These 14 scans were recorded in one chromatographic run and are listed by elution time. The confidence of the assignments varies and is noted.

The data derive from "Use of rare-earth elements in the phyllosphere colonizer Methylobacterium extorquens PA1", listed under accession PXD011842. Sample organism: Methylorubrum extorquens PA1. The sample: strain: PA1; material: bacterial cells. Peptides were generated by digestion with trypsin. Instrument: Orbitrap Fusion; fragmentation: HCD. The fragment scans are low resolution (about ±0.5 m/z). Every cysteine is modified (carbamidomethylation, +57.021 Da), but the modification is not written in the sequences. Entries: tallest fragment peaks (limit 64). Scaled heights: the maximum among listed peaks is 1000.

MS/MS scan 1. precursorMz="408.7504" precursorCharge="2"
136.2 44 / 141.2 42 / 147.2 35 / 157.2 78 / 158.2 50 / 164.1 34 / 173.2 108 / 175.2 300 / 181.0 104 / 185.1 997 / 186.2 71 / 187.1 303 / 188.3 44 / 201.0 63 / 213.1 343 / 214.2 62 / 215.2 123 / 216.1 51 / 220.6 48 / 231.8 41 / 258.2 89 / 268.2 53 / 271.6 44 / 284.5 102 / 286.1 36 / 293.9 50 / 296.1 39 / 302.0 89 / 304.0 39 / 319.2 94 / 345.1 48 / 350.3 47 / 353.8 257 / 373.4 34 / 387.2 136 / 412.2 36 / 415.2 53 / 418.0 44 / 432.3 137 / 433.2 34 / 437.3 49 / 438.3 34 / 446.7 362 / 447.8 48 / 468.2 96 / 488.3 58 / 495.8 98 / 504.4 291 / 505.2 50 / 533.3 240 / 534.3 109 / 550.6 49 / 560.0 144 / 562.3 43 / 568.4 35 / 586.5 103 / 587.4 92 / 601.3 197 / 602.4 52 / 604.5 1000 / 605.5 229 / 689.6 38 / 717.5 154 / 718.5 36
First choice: VLATLGSR (95%)
Fragment annotation: y1 (175.2); y3 (319.2); y4 (432.3); y5 (533.3); y6 (604.5); y7 (717.5); b2 (213.1); y1-H2O (157.2); y4-NH3 (415.2); a2 (185.1); y4 iso1 (433.2); y5 iso1 (534.3); y6 iso1 (605.5); y7 iso1 (718.5)

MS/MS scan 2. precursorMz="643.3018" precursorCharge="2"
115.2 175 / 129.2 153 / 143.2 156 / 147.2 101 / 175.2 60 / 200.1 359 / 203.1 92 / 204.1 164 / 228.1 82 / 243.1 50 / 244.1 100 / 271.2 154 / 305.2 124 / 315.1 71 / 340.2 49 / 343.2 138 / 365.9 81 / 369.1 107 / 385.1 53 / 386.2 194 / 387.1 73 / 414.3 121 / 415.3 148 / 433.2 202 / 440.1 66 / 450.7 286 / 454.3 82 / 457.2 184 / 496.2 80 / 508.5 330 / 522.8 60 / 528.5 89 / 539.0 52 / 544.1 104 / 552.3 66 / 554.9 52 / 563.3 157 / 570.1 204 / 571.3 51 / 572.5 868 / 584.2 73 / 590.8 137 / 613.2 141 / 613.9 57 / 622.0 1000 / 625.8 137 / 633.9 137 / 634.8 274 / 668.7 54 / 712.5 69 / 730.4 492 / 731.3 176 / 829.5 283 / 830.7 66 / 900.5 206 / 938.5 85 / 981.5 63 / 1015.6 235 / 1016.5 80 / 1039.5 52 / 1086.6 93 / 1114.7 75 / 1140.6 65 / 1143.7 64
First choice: not identified

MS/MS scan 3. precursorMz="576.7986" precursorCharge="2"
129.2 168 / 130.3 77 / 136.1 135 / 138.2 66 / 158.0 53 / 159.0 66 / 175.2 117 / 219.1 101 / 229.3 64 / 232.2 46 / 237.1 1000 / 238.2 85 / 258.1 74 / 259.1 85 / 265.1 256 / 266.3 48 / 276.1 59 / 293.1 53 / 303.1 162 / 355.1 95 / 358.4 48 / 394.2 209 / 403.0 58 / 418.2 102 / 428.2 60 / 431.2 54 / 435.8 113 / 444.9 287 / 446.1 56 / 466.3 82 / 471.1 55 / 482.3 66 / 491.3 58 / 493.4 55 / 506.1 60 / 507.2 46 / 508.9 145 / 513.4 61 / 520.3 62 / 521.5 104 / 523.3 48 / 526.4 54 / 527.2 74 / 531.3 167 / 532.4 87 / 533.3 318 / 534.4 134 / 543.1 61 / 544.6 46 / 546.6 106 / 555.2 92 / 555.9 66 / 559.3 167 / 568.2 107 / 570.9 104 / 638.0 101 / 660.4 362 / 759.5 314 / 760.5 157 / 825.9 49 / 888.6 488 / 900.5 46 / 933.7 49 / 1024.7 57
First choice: unknown

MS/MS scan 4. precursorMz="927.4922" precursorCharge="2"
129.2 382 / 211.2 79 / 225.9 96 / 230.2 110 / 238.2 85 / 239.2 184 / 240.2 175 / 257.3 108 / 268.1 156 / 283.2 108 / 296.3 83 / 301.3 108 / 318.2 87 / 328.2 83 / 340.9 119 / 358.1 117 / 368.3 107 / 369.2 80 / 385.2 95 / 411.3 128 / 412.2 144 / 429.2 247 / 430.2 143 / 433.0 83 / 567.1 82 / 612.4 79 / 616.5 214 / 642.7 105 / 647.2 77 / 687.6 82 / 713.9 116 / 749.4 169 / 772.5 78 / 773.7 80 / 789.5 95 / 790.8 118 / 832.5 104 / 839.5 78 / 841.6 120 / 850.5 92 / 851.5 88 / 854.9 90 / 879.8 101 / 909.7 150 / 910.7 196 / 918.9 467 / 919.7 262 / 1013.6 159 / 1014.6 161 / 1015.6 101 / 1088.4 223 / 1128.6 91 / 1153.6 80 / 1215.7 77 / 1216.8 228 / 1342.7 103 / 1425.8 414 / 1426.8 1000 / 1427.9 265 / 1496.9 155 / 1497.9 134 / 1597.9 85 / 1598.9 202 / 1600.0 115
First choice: KQTAPLSDYYAGTGLLR (99%)
Fragment annotation: y6 (616.5); y7 (687.6); y8 (850.5); y9 (1013.6); y10 (1128.6); y11 (1215.7); y13 (1425.8); y14 (1496.9); y15 (1597.9); b2 (257.3); b8 (841.6); y8-H2O (832.5); b2-H2O (239.2); b4-H2O (411.3); b4-NH3 (412.2); prec-H2O++ (918.9); y14 iso1 (1497.9)

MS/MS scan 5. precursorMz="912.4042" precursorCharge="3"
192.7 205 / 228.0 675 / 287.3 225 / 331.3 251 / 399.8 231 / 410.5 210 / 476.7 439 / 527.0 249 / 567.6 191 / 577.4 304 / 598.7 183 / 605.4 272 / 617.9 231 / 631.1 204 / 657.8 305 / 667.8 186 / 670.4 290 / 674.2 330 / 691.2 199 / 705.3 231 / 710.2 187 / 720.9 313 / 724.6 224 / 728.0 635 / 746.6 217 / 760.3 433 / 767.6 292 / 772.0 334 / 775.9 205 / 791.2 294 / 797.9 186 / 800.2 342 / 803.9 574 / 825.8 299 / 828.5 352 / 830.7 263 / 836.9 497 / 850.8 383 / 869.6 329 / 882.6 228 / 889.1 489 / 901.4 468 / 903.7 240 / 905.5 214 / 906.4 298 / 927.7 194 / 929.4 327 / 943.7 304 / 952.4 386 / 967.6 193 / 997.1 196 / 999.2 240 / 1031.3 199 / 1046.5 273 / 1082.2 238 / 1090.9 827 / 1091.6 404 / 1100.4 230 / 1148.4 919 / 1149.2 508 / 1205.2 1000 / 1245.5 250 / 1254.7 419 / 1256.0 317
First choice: AGVVLDGEHSDEWSWDYAEEERR (90%)
Fragment annotation: y2 (331.3); y7 (952.4); y7++ (476.7); y12++ (828.5); y14++ (929.4); y17++ (1090.9); y17+++ (728.0); y18++ (1148.4); y19++ (1205.2); y19+++ (803.9); y20++ (1254.7); y20+++ (836.9); y22+++ (889.1); b3 (228.0); b12++ (605.4); prec-H2O+++ (906.4)

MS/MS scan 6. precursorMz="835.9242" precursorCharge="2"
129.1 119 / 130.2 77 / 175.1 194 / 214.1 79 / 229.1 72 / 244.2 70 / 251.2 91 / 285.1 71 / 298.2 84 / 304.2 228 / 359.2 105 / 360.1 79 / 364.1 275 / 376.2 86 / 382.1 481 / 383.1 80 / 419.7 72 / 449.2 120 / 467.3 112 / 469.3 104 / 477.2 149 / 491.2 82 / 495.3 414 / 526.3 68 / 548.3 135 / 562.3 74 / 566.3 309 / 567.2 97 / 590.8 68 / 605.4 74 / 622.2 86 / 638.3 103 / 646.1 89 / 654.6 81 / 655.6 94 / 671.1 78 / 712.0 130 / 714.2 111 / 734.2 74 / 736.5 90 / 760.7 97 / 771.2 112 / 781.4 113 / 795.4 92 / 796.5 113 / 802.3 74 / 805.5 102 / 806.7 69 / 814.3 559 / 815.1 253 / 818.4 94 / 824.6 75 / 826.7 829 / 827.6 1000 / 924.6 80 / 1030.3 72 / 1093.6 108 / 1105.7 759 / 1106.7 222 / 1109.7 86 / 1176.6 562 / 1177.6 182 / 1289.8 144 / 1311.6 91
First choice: EDHIAPALSVFEGSAK (99%)
Fragment annotation: y5 (491.2); y6 (638.3); y8 (824.6); y9++ (469.3); y11 (1105.7); y12 (1176.6); y13 (1289.8); y14++ (714.2); b3 (382.1); b4 (495.3); b5 (566.3); b7 (734.2); b11++ (590.8); b12++ (655.6); y1-H2O (129.1); b3-H2O (364.1); b4-H2O (477.2); b5-H2O (548.3); a4 (467.3); prec-H2O++ (826.7); b3 iso1 (383.1); b5 iso1 (567.2); y11 iso1 (1106.7); y12 iso1 (1177.6)

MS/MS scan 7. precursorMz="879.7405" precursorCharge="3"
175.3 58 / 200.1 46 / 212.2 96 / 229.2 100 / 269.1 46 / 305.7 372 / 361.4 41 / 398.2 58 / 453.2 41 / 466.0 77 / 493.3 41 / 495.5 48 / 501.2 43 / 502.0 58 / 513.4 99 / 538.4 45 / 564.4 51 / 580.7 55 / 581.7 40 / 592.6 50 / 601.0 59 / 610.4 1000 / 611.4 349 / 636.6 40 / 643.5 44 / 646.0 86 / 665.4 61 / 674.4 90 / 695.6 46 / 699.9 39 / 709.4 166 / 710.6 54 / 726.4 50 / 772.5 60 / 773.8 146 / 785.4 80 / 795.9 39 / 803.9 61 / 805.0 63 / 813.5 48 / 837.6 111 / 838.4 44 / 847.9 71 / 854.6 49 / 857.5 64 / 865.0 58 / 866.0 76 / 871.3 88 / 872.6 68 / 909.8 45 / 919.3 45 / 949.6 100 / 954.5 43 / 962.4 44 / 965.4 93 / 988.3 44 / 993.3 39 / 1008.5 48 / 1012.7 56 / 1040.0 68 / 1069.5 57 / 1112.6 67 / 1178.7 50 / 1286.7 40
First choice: LDNSADDDDDSAGGPNLQQVPPQLR (90%)
Fragment annotation: y1 (175.3); y4 (513.4); y5 (610.4); y5++ (305.7); y6 (709.4); y7 (837.6); b2 (229.2); b5 (501.2); y5 iso1 (611.4); y6 iso1 (710.6)

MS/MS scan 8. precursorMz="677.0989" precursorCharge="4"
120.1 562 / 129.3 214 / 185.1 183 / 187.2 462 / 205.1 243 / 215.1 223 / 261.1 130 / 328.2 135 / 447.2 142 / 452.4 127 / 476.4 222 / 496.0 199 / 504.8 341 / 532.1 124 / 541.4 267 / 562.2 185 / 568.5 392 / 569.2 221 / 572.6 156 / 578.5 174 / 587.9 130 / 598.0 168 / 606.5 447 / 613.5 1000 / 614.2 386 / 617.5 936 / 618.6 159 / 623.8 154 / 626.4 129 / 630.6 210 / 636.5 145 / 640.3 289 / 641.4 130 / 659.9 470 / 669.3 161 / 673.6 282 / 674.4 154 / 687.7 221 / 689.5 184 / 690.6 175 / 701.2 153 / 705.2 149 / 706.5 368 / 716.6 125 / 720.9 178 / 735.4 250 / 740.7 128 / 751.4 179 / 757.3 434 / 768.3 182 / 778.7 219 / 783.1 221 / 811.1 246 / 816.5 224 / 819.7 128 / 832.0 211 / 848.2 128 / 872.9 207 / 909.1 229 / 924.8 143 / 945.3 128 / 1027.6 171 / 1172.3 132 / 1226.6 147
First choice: FGADLPRPGAVIVGEPTEMQVADAHK (90%)
Fragment annotation: y6 (640.3); y7 (768.3); y11 (1226.6); y11++ (614.2); y13++ (706.5); y14+++ (504.8); b2 (205.1); b7 (757.3); b12++ (598.0); b15++ (740.7); y7-NH3 (751.4); b2-H2O or b4-H2O++ (187.2); y5 or b11++ (541.4); immonium F (120.1); y6 iso1 (641.4)

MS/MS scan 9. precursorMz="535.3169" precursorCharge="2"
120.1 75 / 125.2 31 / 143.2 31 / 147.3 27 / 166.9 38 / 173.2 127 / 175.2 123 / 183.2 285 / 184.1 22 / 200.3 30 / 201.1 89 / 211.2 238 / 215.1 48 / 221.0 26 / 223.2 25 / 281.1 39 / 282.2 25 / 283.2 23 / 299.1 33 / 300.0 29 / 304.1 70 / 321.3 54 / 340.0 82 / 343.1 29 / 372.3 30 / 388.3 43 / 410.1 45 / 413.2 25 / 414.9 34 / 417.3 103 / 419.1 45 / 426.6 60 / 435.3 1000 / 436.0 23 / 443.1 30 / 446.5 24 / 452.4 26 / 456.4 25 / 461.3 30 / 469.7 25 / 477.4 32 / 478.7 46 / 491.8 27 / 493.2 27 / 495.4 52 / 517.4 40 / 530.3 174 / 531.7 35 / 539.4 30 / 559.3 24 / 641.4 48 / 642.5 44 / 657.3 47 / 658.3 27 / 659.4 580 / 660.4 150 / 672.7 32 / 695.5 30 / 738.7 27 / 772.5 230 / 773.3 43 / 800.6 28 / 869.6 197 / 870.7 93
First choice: no confident match

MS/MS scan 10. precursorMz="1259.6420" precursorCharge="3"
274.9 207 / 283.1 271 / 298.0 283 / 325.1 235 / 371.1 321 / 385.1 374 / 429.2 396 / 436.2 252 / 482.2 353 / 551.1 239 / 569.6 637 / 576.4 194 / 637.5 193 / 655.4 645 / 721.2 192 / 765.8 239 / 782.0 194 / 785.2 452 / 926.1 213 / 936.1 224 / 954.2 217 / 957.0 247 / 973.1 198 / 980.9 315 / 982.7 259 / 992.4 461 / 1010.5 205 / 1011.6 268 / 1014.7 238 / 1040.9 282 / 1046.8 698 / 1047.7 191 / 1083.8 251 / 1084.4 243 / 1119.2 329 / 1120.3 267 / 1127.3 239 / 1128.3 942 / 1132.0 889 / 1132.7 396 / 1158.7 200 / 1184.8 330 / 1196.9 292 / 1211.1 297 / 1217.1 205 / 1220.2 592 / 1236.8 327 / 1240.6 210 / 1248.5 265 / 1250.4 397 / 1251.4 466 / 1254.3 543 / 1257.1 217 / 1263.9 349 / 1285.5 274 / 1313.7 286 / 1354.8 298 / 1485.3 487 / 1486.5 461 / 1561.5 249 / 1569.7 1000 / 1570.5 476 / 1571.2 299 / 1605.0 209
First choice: unknown

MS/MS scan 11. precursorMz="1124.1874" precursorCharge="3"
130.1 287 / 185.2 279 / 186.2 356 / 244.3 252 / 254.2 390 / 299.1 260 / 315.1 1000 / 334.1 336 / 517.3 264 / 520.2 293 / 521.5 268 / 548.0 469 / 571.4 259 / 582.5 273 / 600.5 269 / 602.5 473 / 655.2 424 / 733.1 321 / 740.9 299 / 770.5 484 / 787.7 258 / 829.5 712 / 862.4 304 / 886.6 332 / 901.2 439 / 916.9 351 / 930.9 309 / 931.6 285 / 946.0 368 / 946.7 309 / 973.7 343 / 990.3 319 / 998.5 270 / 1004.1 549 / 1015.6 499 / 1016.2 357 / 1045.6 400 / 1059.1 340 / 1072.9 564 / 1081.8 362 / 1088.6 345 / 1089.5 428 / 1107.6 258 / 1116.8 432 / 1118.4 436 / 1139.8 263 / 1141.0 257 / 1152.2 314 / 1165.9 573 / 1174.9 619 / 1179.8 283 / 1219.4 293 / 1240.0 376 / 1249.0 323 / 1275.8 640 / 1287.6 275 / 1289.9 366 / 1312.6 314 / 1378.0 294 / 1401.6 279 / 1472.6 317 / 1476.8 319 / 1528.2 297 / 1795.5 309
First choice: no confident match

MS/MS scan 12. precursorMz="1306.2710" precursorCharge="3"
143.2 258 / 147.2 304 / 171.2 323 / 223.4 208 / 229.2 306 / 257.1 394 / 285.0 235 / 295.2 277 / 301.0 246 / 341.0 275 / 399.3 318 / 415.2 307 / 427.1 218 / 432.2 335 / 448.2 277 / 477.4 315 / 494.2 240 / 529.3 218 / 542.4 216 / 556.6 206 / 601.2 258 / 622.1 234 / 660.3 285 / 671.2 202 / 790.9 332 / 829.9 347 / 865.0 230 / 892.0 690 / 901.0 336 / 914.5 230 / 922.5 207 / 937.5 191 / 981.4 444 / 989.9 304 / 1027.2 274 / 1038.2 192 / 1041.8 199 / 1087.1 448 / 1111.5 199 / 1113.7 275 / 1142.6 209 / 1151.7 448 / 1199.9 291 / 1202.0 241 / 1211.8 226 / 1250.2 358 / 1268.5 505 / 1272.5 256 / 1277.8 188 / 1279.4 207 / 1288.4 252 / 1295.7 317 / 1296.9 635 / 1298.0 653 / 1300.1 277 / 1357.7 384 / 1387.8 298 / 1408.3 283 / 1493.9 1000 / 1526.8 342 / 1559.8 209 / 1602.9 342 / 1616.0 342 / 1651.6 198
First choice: no confident match

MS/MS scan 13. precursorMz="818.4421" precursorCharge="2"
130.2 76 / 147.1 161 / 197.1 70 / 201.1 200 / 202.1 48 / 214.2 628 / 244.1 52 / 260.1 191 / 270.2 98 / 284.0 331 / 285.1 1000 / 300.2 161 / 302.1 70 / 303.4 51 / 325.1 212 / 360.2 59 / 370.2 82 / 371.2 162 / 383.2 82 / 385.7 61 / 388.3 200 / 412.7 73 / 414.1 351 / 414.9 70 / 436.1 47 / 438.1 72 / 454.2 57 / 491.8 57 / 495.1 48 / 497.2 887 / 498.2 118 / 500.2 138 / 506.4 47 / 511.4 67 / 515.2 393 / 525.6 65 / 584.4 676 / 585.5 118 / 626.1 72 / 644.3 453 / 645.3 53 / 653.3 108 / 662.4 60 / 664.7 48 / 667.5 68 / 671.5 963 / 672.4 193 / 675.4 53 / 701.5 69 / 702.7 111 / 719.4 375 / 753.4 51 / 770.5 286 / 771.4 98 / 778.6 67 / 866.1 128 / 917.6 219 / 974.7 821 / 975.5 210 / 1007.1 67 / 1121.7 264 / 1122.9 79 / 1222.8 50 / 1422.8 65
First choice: ATGREFVRMSLGGVR (90%)
Fragment annotation: y4 (388.3); y7 (719.4); y7++ (360.2); y9 (974.7); y10 (1121.7); y11++ (626.1); b5 (515.2); b6 (662.4); b8 (917.6); b12++ (653.3); y4-H2O (370.2); y4-NH3 (371.2); y7-H2O (701.5); b5-H2O (497.2); b6-H2O (644.3); y9 iso1 (975.5); y10 iso1 (1122.9)

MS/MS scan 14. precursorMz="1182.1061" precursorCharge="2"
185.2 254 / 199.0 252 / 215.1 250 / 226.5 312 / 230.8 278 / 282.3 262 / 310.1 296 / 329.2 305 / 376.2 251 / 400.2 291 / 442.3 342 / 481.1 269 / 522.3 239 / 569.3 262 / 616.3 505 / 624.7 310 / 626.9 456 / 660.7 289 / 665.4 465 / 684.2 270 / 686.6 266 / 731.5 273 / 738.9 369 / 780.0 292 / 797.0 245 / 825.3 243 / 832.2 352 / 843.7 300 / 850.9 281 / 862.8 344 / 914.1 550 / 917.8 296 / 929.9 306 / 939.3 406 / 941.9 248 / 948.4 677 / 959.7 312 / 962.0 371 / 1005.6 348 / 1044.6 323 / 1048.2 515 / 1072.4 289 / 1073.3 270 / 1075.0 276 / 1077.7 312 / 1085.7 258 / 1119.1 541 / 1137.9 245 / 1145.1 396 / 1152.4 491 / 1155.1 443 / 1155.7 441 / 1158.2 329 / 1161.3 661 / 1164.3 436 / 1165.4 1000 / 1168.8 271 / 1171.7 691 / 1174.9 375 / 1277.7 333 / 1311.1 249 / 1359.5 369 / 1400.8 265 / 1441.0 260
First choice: unassigned